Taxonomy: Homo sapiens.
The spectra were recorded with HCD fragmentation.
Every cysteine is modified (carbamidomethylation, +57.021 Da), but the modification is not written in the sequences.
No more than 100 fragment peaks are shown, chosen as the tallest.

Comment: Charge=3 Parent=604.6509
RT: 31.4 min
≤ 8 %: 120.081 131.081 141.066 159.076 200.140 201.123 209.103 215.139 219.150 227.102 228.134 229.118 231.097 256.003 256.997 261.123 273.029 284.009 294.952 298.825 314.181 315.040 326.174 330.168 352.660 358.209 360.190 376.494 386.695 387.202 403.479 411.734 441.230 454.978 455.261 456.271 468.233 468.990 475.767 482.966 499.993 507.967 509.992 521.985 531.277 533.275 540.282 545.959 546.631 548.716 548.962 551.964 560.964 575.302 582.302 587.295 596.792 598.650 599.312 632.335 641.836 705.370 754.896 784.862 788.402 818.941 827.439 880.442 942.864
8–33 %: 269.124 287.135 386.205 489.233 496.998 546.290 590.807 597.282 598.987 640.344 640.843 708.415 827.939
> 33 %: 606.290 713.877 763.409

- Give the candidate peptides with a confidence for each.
  GTQVFVTEQNPRPPKN
Certainty: confident, 99%

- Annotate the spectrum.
  120.081 (F immonium); 131.081 (y2++); 141.066 (b2-H2O); 159.076 (b2); 201.123 (VT internal); 228.134 (y4++); 231.097 (TE internal); 269.124 (b3-H2O); 287.135 (b3); 330.168 (VTE internal); 358.209 (y3); 386.205 (b4); 411.734 (y7++); 455.261 (y4); 475.767 (y8++); 531.277 (y9-H2O++); 533.275 (b5); 540.282 (y9++); 551.964 (y14+++); 582.302 (y10-NH3++); 590.807 (y10++); 598.650 (parent-H2O+++); 598.987 (parent-H2O+++ M+1); 632.335 (b6); 640.344 (y11++); 640.843 (y11++ M+1); 705.370 (y12-NH3++); 708.415 (y6); 713.877 (y12++); 754.896 (y13-NH3++); 763.409 (y13++); 827.439 (y14++); 827.939 (y14++ M+1)